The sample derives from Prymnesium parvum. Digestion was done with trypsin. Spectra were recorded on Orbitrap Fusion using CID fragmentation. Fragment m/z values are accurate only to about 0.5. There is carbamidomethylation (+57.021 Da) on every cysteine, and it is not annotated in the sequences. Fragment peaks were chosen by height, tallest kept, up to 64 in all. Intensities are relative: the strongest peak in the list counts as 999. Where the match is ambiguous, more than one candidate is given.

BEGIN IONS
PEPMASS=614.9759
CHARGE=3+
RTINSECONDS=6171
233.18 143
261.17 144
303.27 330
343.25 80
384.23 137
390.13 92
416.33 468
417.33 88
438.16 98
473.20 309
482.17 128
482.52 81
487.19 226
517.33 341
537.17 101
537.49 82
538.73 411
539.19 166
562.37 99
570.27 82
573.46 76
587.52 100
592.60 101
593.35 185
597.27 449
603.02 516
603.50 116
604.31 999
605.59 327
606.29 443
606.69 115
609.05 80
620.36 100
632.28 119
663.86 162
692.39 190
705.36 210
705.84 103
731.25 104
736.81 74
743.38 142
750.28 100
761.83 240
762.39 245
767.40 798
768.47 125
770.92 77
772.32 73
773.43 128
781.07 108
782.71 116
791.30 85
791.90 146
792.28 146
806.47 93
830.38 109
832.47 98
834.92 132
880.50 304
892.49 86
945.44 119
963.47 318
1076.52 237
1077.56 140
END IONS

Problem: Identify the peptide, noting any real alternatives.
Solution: FLEGDSAATALYSTLQR (99%)

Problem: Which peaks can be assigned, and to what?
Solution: 233.18: a2, 261.17: b2, 303.27: y2, 384.23: y6^2, 390.13: b3, 416.33: y3, 417.33: y3 iso1, 473.20: b10-H2O^2, 482.17: b10^2, 517.33: y4, 538.73: b11^2, 562.37: y10^2 or b5, 604.31: y5, 609.05: precursor-H2O^3, 620.36: b12^2, 663.86: b13^2, 705.36: b14-H2O^2, 767.40: y6, 768.47: y6 iso1, 770.92: b15^2, 791.30: b8, 791.90: y15^2, 834.92: b16^2, 880.50: y7, 892.49: b9, 945.44: b10-H2O, 963.47: b10, 1076.52: b11, 1077.56: b11 iso1

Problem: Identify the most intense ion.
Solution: What appears at m/z 604.31 is y5, namely the last 5 residues (STLQR), charge 1+.

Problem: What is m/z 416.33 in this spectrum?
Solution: Peak m/z 416.33 -> y3: the last 3 residues (LQR), charge 1+.

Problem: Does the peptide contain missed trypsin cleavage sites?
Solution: Count: 0.

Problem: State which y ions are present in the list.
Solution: y2, y3, y4, y5, y6, y7 and y15.